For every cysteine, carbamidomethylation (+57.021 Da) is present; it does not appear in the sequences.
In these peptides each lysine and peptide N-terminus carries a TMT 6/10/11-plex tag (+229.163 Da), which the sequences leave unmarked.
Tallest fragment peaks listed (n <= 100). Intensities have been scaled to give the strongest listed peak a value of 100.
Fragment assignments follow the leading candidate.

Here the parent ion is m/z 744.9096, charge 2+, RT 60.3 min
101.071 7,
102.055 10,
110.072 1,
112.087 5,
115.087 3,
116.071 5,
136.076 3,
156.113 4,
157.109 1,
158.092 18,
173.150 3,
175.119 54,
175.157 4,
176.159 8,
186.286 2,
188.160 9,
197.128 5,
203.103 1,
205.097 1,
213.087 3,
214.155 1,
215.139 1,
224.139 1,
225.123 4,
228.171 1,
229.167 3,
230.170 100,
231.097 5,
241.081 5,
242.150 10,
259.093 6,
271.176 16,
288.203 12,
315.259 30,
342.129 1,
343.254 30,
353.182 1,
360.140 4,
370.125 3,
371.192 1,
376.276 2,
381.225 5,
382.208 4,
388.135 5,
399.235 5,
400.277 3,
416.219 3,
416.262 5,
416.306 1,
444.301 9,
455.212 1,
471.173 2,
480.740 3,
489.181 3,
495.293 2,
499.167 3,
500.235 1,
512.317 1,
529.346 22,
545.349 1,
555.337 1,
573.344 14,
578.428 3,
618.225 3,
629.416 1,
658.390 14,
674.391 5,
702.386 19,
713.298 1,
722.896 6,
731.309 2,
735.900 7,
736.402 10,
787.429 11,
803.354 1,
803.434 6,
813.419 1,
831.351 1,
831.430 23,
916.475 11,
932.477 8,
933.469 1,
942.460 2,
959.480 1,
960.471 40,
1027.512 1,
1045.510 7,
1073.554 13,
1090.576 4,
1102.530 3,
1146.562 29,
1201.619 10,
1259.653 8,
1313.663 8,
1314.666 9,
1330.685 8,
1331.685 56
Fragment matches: [(101.071, "Imm-Q"), (102.055, "Imm-E"), (112.087, "Imm-R-NH3"), (157.109, "y1-H2O"), (158.092, "y1-NH3"), (175.119, "y1"), (230.170, "tag ion"), (271.176, "y2-NH3"), (288.203, "y2"), (315.259, "a1"), (342.129, "int(TEE-H2O)"), (343.254, "b1"), (353.182, "int(EQL-H2O)"), (360.140, "int(TEE)"), (370.125, "int(EEE-H2O)"), (371.192, "int(EQL)"), (388.135, "int(EEE)"), (399.235, "y3-NH3"), (416.262, "y3"), (416.306, "a2"), (444.301, "b2"), (489.181, "int(TEEE)"), (500.235, "int(EEQL)"), (512.317, "y4-NH3"), (529.346, "y4"), (545.349, "a3"), (555.337, "b3-H2O"), (573.344, "b3"), (674.391, "a4"), (702.386, "b4"), (735.900, "parent-NH3^2+"), (736.402, "parent-NH3^2+ 13C"), (803.434, "a5"), (813.419, "b5-H2O"), (831.430, "b5"), (942.460, "b6-NH3"), (959.480, "b6"), (1027.512, "y8-NH3")]
Best candidate: ITEEEQLQLR picked at isotope +1
Confidence: 0.90
Calculated mass: 1486.8194 Da; Bonds covered: 9 of 9

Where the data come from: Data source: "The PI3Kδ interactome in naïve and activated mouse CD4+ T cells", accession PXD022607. Derived from Mus musculus. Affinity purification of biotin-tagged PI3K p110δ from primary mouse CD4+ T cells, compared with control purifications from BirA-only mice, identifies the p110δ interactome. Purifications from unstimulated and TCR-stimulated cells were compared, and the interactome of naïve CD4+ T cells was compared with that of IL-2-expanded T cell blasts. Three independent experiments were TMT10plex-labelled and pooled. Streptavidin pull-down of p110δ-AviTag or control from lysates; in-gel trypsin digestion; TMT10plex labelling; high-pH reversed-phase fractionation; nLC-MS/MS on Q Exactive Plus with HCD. The sample: material: CD4+ T cell blasts; extract: streptavidin affinity purification; mixed: p110δ-AviTag vs control pull-down, unstimulated vs TCR-stimulated. The proteins underwent trypsin digestion. Fragmentation by HCD; spectra measured on Q Exactive Plus.